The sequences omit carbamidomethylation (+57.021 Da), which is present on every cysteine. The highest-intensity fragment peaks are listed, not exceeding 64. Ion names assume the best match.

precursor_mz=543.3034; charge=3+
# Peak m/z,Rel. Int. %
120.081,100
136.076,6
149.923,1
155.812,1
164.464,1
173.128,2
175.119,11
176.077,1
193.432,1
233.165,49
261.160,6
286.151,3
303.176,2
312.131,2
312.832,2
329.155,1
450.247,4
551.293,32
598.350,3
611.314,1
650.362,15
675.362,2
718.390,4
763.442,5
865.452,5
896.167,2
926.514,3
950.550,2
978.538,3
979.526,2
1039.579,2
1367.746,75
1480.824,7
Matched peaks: 120.081 [F immonium], 136.076 [Y immonium], 175.119 [y1], 233.165 [a2], 261.160 [b2], 286.151 [y2-NH3], 303.176 [y2], 329.155 [int. GDR], 450.247 [y3], 551.293 [y4], 598.350 [y9²⁺], 650.362 [y5], 675.362 [y11-H2O²⁺], 718.390 [b12-H2O²⁺], 763.442 [y6], 865.452 [b7], 926.514 [y7], 950.550 [a8], 978.538 [b8], 1039.579 [y8], 1367.746 [y11], 1480.824 [y12]
Match: FIGDRLYLVTFQR (prob. 0.99)
Mods: none
Formula: C77H118N20O19
Matched intensity: 95%
Bonds covered: 11 of 12
Species: Nitrososphaera viennensis

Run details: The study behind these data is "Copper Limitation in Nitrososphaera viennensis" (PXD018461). The sample material stems from Nitrososphaera viennensis EN76. Sample conditions: strain: EN76; material: cells; treatment: copper limitation (TETA chelator); time: 13 days; extract: TRIzol protein extract. Digestion was done with trypsin. MS/MS acquired on Q Exactive Plus. The peak lists were processed by MaxQuant, which moves fragments of known charge to their 1+ m/z.